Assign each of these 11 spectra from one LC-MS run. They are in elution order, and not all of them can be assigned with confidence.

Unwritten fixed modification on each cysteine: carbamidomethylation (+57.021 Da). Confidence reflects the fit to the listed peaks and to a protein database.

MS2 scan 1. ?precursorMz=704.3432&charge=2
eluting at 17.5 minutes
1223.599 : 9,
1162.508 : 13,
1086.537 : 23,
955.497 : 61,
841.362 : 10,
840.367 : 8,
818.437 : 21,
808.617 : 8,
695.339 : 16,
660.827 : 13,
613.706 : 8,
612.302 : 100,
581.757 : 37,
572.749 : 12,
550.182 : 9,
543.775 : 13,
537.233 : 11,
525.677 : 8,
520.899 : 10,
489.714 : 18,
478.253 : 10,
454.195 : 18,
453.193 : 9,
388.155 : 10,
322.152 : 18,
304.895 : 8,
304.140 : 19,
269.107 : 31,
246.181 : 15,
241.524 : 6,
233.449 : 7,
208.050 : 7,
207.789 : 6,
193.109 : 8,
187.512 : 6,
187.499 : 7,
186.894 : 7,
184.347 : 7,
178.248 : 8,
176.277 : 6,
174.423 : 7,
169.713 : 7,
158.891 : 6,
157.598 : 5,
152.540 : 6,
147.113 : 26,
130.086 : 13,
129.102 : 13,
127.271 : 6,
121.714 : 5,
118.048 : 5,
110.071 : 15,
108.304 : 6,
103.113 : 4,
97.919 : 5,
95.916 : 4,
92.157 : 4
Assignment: SPHMHAQTSNAVK
Certainty: very strong
Annotation: immonium H 110.07 | y1-H2O 129.10 | y1-NH3 130.09 | y1 147.11 | y2 246.18 | internal-HM 269.11 | b3-H2O 304.14 | b3 322.15 | b4 453.19 | y9++ 478.25 | b10-H2O++ 537.23 | y10++ 543.78 | b11-H2O++ 572.75 | b11++ 581.76 | y11++ 612.30 | y12++ 660.83 | precursor-H2O++ 695.34 | y8 818.44 | y9 955.50 | y10 1086.54 | b11 1162.51 | y11 1223.60

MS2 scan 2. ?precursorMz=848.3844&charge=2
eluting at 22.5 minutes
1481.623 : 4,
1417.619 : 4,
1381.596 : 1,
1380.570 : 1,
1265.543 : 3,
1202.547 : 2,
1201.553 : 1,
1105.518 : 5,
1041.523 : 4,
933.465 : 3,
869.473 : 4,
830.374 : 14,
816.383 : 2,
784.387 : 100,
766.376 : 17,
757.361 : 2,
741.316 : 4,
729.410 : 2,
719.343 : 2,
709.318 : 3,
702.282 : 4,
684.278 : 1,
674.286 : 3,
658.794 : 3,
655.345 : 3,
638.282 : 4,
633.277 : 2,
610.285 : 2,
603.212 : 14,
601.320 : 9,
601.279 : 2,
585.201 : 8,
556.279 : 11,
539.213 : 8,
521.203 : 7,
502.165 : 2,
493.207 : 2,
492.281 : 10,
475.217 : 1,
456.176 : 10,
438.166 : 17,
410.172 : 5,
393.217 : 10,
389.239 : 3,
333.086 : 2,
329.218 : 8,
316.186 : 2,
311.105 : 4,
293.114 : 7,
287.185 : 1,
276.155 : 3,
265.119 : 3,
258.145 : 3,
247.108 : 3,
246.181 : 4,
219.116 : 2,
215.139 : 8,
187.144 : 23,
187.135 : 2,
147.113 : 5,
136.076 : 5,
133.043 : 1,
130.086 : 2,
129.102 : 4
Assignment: TIADCGDSM[Oxidation]KPDIEK
Certainty: strong
Annotation: y1-H2O 129.10 | y1-NH3 130.09 | immonium C(cam) 133.04 | y1 147.11 | a2 187.14 | b2 215.14 | y2-H2O 258.15 | y2 276.16 | y3 389.24 | y5 601.32 | y13-CH4SO++ 709.32 | y6 729.41 | y13++ 741.32 | precursor-CH4SO++ 816.38 | y13-CH4SO 1417.62 | y13 1481.62

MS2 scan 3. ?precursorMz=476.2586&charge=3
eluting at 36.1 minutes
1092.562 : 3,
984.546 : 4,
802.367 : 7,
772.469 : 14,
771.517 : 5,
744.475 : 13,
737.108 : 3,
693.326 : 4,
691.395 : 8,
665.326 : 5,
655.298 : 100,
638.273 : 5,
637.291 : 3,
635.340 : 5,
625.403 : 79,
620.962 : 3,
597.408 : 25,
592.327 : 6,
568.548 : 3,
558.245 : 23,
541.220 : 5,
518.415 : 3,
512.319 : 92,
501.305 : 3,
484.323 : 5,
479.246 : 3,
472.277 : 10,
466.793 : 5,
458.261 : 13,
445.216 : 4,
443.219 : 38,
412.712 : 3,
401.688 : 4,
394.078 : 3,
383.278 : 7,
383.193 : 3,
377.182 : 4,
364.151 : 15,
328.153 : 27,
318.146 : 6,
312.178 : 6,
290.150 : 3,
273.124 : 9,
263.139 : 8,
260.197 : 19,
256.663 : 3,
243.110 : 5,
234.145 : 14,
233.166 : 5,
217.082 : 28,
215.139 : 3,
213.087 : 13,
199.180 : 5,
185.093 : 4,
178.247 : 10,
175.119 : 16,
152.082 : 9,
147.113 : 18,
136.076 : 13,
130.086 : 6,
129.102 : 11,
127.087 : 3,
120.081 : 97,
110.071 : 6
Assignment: RLLEIFPDMHR
Certainty: very strong
Annotation: immonium H 110.07 | immonium F 120.08 | b2-NH3++ 127.09 | y1 175.12 | internal-PD-CO 185.09 | internal-PD 213.09 | b4++ 256.66 | y2 312.18 | y5++ 328.15 | b3 383.28 | y6++ 401.69 | y3 443.22 | a4 484.32 | b4 512.32 | y4-NH3 541.22 | y4 558.25 | a5 597.41 | b5 625.40 | y5-H2O 637.29 | y5-NH3 638.27 | y5 655.30 | a6 744.48 | b6 772.47 | y6 802.37 | b8 984.55

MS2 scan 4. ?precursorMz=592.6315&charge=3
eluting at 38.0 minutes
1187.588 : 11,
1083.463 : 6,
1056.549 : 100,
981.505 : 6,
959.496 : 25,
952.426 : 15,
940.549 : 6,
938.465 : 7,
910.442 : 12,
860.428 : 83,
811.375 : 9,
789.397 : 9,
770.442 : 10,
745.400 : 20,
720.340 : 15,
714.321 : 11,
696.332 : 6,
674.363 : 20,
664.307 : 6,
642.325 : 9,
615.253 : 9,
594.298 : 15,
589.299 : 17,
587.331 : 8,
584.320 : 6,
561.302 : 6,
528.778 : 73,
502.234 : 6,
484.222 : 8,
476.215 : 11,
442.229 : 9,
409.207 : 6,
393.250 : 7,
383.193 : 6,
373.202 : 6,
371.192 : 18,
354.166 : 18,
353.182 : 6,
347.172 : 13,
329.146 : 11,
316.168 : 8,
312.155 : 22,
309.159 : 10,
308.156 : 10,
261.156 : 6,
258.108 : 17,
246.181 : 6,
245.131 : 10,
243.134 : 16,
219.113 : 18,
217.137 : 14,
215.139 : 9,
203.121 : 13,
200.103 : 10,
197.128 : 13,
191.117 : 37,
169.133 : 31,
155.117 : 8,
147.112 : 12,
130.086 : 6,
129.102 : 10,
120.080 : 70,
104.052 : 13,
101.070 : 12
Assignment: FAQELMPVDASGHFVK
Certainty: very strong
Annotation: immonium Q 101.07 | immonium M 104.05 | immonium F 120.08 | y1-H2O 129.10 | y1-NH3 130.09 | y1 147.11 | a2 191.12 | y3++ 197.13 | internal-AQ 200.10 | internal-EL-CO 215.14 | internal-LM-CO 217.14 | b2 219.11 | internal-EL 243.13 | internal-LM 245.13 | y2 246.18 | internal-QE 258.11 | internal-PVD 312.16 | internal-AQE 329.15 | b3 347.17 | internal-QEL-H2O 353.18 | internal-QEL 371.19 | y7++ 373.20 | internal-PVDA 383.19 | y3 393.25 | internal-AQEL 442.23 | b4 476.22 | internal-QELM 502.23 | y10++ 528.78 | a5 561.30 | y5 587.33 | b5 589.30 | y11++ 594.30 | y12-NH3++ 642.33 | y6 674.36 | b6 720.34 | y7 745.40 | y8 860.43 | y9 959.50 | y10 1056.55 | y11 1187.59

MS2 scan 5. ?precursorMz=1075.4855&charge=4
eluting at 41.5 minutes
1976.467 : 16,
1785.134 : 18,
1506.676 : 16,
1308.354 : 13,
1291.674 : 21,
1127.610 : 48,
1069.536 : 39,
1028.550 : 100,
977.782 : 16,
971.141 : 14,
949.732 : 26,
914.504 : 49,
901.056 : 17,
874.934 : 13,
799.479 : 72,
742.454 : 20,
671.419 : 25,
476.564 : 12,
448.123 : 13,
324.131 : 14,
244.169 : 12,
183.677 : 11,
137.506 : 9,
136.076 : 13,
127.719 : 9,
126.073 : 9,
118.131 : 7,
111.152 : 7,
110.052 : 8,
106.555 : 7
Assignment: GEHM[Oxidation]NHQFYDNEQDKIHQHFFM[Oxidation]YYVNDGAANVLVR
Certainty: weak
Annotation: immonium Y 136.08 | b3 324.13 | y6 671.42 | y7 742.45 | y8 799.48 | y9 914.50 | y10 1028.55 | y11 1127.61

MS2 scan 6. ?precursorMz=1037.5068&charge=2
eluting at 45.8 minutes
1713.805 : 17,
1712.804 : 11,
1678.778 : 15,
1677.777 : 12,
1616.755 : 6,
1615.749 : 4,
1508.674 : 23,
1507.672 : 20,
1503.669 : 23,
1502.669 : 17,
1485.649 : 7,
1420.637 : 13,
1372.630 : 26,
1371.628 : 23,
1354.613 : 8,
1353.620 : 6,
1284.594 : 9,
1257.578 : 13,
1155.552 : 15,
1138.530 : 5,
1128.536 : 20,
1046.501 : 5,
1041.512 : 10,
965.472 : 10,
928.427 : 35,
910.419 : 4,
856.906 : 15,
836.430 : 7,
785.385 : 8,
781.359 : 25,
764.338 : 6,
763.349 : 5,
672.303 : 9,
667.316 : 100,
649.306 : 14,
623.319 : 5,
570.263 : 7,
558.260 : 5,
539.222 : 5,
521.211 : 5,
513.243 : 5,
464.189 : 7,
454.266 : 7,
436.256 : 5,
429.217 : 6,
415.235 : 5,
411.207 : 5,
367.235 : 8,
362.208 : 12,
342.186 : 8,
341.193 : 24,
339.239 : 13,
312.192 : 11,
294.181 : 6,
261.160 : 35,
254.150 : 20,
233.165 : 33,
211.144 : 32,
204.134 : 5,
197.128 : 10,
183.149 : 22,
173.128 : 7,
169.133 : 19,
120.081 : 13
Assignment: FLTPLMSENIFNPGGDHGK
Certainty: very strong
Annotation: immonium F 120.08 | internal-PL-CO 183.15 | y2 204.13 | internal-PL 211.14 | a2 233.17 | b2 261.16 | internal-LTP-H2O 294.18 | internal-LTP 312.19 | y3 341.19 | internal-PLM 342.19 | b3 362.21 | internal-PLMS 429.22 | internal-PGGDH 464.19 | y5 513.24 | internal-PGGDHG 521.21 | internal-PLMSE 558.26 | y6 570.26 | y7-H2O 649.31 | y7 667.32 | internal-PLMSEN 672.30 | y8-H2O 763.35 | y8-NH3 764.34 | y8 781.36 | y16++ 856.91 | y9-H2O 910.42 | y9 928.43 | y10 1041.51 | y11-NH3 1138.53 | y11 1155.55 | y12 1284.59 | y13-H2O 1353.62 | y13-NH3 1354.61 | y13 1371.63 | y13 isotope 1372.63 | y14-NH3 1485.65 | y14 1502.67 | y14 isotope 1503.67 | y15 1615.75 | y15 isotope 1616.76 | y16 1712.80 | y16 isotope 1713.81

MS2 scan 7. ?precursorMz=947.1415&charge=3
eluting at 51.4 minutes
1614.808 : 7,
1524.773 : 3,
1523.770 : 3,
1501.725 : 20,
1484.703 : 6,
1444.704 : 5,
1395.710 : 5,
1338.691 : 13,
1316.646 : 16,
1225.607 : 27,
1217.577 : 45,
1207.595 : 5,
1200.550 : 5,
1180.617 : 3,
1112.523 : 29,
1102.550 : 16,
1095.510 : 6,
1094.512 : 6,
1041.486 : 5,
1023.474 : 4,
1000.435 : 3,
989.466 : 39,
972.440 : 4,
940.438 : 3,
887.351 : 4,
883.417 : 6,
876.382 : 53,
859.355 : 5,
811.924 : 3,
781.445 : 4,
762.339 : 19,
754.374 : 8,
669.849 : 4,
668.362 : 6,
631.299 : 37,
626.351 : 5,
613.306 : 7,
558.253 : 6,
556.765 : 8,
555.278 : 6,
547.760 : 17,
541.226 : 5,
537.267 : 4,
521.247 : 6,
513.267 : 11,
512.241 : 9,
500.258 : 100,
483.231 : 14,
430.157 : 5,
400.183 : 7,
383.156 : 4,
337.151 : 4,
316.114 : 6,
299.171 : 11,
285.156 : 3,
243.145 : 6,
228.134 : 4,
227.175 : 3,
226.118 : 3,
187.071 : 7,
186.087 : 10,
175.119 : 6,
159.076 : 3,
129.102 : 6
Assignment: DAENKPVEGTAILGQVDILNMMPNNR
Certainty: very strong
Annotation: a2 159.08 | y1 175.12 | internal-GQ 186.09 | b2 187.07 | internal-IL 227.18 | internal-QV 228.13 | internal-NK 243.15 | internal-GQV 285.16 | internal-LGQ 299.17 | b3 316.11 | internal-GQVD 400.18 | b4 430.16 | y4-NH3 483.23 | y4 500.26 | b10-H2O++ 512.24 | b10++ 521.25 | b5-NH3 541.23 | b11-H2O++ 547.76 | internal-PVEGTA 555.28 | b11++ 556.77 | b5 558.25 | b12++ 613.31 | y5 631.30 | b13++ 669.85 | b7 754.37 | y6 762.34 | b16++ 811.92 | y7-NH3 859.36 | y7 876.38 | b8 883.42 | b9 940.44 | y8-NH3 972.44 | y8 989.47 | b10-H2O 1023.47 | b10 1041.49 | b11-H2O 1094.51 | b11-H2O isotope 1095.51 | y9 1102.55 | b11 1112.52 | y10-NH3 1200.55 | b12-H2O 1207.60 | y10 1217.58 | b12 1225.61 | y11 1316.65 | b13 1338.69 | b14 1395.71 | y12 1444.70 | y13-NH3 1484.70 | y13 1501.73 | b15 1523.77 | b15 isotope 1524.77 | y14 1614.81

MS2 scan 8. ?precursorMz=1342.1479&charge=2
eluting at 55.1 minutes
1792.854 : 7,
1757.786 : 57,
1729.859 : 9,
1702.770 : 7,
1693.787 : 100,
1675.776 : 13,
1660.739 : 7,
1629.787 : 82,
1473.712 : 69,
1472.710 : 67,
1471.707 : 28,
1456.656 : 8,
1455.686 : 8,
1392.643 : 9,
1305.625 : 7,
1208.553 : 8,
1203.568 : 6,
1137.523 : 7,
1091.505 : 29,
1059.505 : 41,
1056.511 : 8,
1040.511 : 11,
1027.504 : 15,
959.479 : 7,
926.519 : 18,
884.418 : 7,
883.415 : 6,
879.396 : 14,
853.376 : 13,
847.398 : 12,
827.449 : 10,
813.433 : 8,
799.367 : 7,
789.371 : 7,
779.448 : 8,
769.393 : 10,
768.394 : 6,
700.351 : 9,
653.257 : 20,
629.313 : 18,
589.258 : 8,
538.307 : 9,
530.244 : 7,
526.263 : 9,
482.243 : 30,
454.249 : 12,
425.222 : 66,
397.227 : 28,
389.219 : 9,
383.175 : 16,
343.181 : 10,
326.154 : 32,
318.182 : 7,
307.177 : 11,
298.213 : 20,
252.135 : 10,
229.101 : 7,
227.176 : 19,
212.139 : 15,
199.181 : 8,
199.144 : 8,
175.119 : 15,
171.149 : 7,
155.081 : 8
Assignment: ILAFGPPMVPGFTM[Oxidation]ANGLSISM[Oxidation]EDR
Certainty: very strong
Annotation: y1 175.12 | a2 199.18 | b2 227.18 | internal-GPP 252.14 | b3 298.21 | internal-PPM 326.15 | internal-GPPM 383.18 | internal-LAFG 389.22 | internal-PPMV 425.22 | internal-PMVPG 482.24 | y5-CH4SO 589.26 | internal-PMVPGF 629.31 | y5 653.26 | y7-CH4SO 789.37 | b8 827.45 | y16-CH4SO++ 847.40 | y7 853.38 | y16++ 879.40 | b9 926.52 | y9-CH4SO 959.48 | y20-CH4SO++ 1059.51 | y20++ 1091.51 | y10 1137.52 | y11 1208.55 | y13-CH4SO 1392.64 | y13 1456.66 | y15 1660.74 | y16-CH4SO 1693.79 | y16 1757.79 | y17-CH4SO 1792.85

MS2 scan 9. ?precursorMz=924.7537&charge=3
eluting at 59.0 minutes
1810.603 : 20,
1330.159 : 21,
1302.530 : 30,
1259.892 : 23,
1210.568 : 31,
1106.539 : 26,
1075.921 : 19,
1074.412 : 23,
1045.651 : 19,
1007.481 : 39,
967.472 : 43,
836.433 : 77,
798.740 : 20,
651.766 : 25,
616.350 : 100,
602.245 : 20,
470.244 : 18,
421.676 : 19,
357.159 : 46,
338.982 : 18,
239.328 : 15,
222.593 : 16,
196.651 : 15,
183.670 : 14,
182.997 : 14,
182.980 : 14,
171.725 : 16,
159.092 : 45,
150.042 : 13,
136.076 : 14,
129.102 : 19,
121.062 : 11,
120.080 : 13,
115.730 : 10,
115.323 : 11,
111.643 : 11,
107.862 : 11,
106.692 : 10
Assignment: NDDKEGWDNIDIFGWMGYPMQIK
Certainty: strong
Annotation: immonium F 120.08 | y1-H2O 129.10 | immonium Y 136.08 | immonium W 159.09 | internal-PMQ 357.16 | internal-PMQI 470.24 | b5 602.25 | y5 616.35 | b11++ 651.77 | y7 836.43 | y8 967.47 | b9 1074.41 | y10 1210.57 | b11 1302.53

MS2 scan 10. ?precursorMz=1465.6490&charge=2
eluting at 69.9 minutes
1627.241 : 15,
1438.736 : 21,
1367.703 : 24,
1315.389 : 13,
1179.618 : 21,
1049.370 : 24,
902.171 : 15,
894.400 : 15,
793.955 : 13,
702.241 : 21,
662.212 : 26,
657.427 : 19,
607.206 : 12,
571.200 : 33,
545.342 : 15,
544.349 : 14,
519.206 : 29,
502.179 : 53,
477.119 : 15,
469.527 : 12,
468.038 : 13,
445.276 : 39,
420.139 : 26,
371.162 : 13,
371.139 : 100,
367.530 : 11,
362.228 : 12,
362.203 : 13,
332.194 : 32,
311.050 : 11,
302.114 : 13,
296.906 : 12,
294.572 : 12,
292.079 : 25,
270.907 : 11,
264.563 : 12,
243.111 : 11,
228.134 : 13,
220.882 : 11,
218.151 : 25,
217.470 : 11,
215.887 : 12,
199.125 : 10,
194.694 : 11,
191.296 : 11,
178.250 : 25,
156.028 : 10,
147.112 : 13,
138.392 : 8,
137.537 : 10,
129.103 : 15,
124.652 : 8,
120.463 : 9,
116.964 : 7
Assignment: [Gln->pyro-Glu]-QMQMCMQQNMQAASTFMQDLVLNAK
Certainty: strong
Annotation: y1-H2O 129.10 | y1 147.11 | y2 218.15 | y3 332.19 | b3 371.14 | internal-QMC 420.14 | y4 445.28 | b4 502.18 | y5 544.35 | y6 657.43 | b5 662.21 | b8 1049.37

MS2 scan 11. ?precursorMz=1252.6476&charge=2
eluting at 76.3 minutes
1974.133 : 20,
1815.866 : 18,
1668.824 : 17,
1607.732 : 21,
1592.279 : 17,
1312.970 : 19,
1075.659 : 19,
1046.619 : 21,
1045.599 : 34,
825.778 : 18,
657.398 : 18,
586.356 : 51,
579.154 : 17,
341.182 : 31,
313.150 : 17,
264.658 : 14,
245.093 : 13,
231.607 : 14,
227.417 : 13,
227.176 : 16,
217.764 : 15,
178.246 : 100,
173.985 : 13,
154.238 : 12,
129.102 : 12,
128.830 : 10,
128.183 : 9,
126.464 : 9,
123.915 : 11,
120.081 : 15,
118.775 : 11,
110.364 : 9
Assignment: DSGFSIFYMAINIGALFAPTAAVK
Certainty: weak
Annotation: immonium F 120.08 | y1-H2O 129.10 | y6 586.36 | y7 657.40 | y11 1045.60

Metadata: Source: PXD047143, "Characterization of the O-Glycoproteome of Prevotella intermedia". Sample origin: Prevotella intermedia ATCC 25611 = DSM 20706. The sample: strain: ATCC 25611. Protease for the digest: trypsin. Data were collected on Orbitrap Fusion Lumos.